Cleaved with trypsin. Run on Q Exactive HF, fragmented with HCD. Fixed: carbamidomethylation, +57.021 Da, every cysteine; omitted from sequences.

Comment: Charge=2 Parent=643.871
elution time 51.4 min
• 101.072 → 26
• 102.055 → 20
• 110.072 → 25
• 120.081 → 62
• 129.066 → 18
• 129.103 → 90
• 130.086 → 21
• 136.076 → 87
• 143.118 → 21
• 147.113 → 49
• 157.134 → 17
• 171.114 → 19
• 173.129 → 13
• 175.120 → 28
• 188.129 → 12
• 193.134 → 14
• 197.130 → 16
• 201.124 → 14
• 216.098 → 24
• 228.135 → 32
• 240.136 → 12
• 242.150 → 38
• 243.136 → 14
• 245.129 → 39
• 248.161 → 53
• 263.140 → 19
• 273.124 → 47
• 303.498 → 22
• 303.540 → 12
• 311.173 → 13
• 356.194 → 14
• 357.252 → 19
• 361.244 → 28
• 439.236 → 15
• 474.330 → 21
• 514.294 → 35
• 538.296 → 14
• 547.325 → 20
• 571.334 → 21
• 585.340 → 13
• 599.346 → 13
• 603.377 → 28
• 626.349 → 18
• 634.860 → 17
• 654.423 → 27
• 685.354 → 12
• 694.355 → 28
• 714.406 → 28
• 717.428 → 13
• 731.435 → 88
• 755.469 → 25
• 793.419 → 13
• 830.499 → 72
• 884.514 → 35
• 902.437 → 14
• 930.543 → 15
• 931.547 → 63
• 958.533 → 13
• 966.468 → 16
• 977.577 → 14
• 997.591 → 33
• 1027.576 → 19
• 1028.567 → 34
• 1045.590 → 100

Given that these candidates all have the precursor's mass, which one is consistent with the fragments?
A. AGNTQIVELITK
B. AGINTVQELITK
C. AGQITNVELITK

Best fit: B
A count of matched b and y ions gives 6 for A, 12 for B and 6 for C.

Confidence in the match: very strong
Peak identities: 1045.590 y9+; 129.103 y1-H2O+; 731.435 y6+; 830.499 y7+; 931.547 y8+; 248.161 y2+; 147.113 y1+; 242.150 b3+; 514.294 y9-H2O++; 1028.567 y9-NH3+; 228.135 internal-IN; 603.377 y5+; 714.406 y6-NH3+; 361.244 y3+; 101.072 a2+; 216.098 internal-NT; 130.086 y1-NH3+; 474.330 y4+; 143.118 internal-GI-CO; 102.055 immonium E; 171.114 internal-GI; 1027.576 y9-H2O+; 129.066 b2+; 634.860 p-H2O++; 439.236 b5-H2O+; 538.296 b6-H2O+; 201.124 internal-TV; 356.194 b4+; 243.136 internal-EL; 173.129 internal-TV-CO; 599.346 y11-H2O++